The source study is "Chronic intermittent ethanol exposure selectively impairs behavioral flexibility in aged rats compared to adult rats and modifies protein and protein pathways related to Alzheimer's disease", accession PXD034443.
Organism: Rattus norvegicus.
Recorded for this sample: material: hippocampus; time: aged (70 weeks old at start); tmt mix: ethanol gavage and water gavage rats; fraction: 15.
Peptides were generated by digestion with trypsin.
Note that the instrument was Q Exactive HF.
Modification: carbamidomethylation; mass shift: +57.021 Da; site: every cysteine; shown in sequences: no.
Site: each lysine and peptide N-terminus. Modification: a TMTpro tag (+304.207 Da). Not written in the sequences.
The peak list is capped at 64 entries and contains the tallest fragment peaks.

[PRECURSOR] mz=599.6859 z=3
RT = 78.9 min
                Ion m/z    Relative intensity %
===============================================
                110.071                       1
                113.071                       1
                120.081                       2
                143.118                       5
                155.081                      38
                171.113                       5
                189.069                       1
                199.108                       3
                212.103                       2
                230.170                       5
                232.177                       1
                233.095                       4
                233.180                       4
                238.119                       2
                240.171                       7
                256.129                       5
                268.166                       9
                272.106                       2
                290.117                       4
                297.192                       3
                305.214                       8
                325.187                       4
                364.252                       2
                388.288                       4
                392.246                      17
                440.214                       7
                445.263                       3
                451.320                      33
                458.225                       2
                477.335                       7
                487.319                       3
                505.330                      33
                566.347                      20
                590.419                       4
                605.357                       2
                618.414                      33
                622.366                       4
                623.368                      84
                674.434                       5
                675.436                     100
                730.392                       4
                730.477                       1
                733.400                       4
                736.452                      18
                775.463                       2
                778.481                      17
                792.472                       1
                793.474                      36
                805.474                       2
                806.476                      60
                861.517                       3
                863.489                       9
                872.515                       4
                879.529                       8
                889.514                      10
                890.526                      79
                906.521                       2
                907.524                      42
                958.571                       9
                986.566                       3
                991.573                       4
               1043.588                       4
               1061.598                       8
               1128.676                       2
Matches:
1. SILGMTPGLGDK | secure
Mods: only the fixed ones; Chemical formula: C67[13C]14H139N15[15N]4O23S; Mass error: -0.2 ppm; Matched intensity: 90%; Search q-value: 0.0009; Protein match: Glutamate dehydrogenase 1, mitochondrial (Glud1, P10860); Location: 291-302; Specificity: one end was not made by the enzyme; Order not fixed by the main ion series: none
Peak identities: 675.436 b4, 623.368 y3, 890.526 y6, 806.476 b5, 907.524 b6, 155.081 internal PG, 793.474 y5, 618.414 b3, 451.320 y1, 505.330 b2, 566.347 y2, 736.452 y4, 392.246 b1, 778.481 a5, 889.514 b6-18, 268.166 internal PGL, 305.214 tag ion, 1061.598 b8, 879.529 a6, 440.214 internal PGLGD, 477.335 a2, 171.113 internal LG, 143.118 internal LG-28, 256.129 internal TPG, 1043.588 b8-18, 290.117 internal GMT, 872.515 y6-18, 590.419 a3, 991.573 y7, 325.187 internal PGLG, 233.095 internal MT, 487.319 b2-18, 199.108 internal TP, 986.566 b7-18, 775.463 y5-18, 272.106 internal GMT-18, 605.357 y3-18, 238.119 internal TPG-18, 364.252 a1, 189.069 internal GM